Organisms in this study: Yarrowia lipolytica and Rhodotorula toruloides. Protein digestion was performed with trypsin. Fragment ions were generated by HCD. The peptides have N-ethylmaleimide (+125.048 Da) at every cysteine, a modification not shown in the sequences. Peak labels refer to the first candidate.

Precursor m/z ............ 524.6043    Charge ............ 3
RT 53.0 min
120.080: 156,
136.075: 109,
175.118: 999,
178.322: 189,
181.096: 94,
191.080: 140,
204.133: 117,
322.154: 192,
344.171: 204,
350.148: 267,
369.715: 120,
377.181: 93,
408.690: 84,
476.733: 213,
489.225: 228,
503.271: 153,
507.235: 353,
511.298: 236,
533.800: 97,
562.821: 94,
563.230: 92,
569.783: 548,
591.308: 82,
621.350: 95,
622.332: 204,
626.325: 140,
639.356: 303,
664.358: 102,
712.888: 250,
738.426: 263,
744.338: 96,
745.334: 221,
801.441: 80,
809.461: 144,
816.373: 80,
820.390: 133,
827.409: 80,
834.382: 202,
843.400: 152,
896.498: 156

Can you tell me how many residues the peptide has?
16 residues long.

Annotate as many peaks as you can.
120.080 (Imm-F), 181.096 (b2-64), 204.133 (y2), 369.715 (y7^2), 503.271 (prec-64^3), 511.298 (y5), 533.800 (y11^2), 563.230 (b6), 622.332 (y6-17), 639.356 (y6), 664.358 (y14^2), 712.888 (y15^2), 738.426 (y7), 745.334 (b8-18), 809.461 (y8), 816.373 (b9-18), 834.382 (b9), 896.498 (y9)

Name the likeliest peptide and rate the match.
1. M[+15.9949]PGGFGLSAVQGHLGK	secure

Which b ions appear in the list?
b6 and b9.

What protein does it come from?
Fatty acid synthase subunit alpha (FAS1, A0A2Z6EZ44, Rhodotorula toruloides), residues 1120 to 1135 (other genes whose proteins hold it: 2).

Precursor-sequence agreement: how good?
Error in ppm: -1.0 (calculated m/z 524.6048).